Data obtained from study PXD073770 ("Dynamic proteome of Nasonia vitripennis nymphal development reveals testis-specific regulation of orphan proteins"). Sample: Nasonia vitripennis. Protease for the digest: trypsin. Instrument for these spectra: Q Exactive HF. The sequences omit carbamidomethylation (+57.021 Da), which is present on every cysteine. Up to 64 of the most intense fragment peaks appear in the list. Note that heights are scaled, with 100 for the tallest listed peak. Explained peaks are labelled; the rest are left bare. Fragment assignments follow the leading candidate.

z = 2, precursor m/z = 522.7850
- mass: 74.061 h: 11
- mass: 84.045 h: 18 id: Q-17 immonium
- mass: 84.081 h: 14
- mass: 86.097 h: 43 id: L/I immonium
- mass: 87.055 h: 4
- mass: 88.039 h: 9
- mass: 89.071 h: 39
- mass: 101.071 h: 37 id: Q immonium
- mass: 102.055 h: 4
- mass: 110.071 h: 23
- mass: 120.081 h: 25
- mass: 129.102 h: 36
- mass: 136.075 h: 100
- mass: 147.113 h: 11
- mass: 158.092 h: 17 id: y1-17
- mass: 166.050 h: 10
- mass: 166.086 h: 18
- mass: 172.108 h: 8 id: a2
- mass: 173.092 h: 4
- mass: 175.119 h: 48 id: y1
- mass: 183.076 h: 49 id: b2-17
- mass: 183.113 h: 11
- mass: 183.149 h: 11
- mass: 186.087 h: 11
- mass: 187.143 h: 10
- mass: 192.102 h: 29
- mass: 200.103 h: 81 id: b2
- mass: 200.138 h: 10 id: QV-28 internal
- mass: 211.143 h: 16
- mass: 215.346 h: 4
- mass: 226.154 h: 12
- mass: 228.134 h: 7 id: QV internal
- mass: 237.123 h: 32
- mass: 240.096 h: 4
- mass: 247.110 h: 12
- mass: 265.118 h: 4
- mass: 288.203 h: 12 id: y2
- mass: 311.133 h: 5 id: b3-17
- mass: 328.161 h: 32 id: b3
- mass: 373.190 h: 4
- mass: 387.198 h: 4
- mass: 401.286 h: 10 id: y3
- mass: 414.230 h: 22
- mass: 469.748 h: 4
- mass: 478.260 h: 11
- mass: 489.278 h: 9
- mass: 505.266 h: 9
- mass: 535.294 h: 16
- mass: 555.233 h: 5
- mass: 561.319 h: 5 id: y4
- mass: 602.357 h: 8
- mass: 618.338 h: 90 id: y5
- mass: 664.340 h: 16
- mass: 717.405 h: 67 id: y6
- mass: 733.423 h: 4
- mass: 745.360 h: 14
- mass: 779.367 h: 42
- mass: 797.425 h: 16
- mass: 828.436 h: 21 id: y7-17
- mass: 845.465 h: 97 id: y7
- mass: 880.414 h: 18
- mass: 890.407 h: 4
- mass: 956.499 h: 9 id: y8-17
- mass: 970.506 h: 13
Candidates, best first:
#1 AQQVGCLLR 99%
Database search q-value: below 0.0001
Protein match: AP-2 complex subunit alpha (A0A7M7Q9L9)